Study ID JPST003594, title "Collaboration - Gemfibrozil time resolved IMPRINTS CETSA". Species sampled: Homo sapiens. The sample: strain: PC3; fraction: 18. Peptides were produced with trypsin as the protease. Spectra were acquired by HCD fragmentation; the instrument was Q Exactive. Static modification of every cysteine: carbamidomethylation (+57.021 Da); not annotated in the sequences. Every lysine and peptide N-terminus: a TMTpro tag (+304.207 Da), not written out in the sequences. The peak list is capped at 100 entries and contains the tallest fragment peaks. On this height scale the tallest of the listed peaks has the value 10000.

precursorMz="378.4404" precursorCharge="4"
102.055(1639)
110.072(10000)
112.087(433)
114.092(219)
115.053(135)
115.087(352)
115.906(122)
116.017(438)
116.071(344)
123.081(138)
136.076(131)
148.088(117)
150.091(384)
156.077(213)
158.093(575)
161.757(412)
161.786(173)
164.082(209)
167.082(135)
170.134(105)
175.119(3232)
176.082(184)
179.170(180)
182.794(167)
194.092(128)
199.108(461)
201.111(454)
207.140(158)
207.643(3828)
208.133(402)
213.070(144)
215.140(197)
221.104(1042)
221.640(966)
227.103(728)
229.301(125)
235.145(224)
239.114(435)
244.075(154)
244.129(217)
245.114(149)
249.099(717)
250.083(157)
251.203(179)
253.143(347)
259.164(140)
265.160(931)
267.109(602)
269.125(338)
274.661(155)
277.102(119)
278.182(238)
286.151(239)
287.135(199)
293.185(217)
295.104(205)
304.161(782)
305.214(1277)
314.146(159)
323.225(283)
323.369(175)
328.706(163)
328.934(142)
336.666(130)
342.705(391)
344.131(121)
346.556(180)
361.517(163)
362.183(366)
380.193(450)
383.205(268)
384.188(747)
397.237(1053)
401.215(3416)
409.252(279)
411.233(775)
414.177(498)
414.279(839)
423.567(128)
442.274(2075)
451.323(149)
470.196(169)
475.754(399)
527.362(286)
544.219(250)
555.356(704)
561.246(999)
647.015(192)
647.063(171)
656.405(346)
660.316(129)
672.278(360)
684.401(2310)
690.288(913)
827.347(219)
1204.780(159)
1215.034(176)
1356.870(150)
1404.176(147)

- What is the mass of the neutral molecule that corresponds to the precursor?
  Take the m/z, subtract 1.00728, multiply what remains by 4, and you get 1509.732 Da.

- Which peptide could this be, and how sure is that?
  HLEHECPER
Estimated confidence: 99%

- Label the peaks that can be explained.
  102.055 (Imm-E) | 110.072 (Imm-H) | 112.087 (Imm-R-NH3) | 158.093 (y_1-NH3) | 175.119 (y_1) | 199.108 (internal-PE-CO) | 201.111 (y_3^2+) | 221.640 (b_1^2+) | 227.103 (internal-PE) | 239.114 (internal-EH-CO) | 249.099 (internal-EH-H2O) | 267.109 (internal-EH) | 278.182 (b_2^2+) | 286.151 (y_2-H2O) | 287.135 (y_2-NH3) | 304.161 (y_2) | 305.214 (whole tag) | 342.705 (b_3^2+) | 362.183 (internal-LEH-H2O) | 380.193 (internal-LEH) | 383.205 (y_3-H2O) | 384.188 (y_3-NH3) | 401.215 (y_3) | 411.233 (b_4^2+) | 414.177 (y_6^2+) | 414.279 (a_1) | 442.274 (b_1) | 475.754 (b_5^2+) | 527.362 (a_2) | 544.219 (y_4-NH3) | 555.356 (b_2) | 561.246 (y_4) | 656.405 (a_3) | 672.278 (y_5-H2O) | 684.401 (b_3) | 690.288 (y_5) | 827.347 (y_6)

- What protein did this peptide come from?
  TNF receptor-associated factor 2 (TRAF2, Q12933), residues 151 to 159.